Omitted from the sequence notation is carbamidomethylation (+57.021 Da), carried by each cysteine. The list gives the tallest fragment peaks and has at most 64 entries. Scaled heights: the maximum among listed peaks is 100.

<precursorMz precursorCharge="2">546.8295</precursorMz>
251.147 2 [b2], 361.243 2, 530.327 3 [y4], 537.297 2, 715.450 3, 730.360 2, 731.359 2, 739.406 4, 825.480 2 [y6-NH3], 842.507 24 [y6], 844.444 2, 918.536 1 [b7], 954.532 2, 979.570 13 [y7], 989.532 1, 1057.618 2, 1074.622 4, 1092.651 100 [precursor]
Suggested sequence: LHQK[Propionyl]LLER (fairly high)
Monoisotopic mass: 1091.6451 Da
Error: -0.6 ppm
Share of listed intensity explained: 85%
Cleavages seen: 4 of 7
Species: Mus musculus
Neutral mass: 1091.644 Da

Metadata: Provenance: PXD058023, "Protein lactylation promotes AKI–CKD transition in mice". The analysed material came from Mus musculus. The sample: material: kidney. Digestion was done with trypsin. These spectra were measured on timsTOF Pro. These are deconvoluted peaks, so an ion of higher charge, the precursor included, can appear at its 1+ m/z.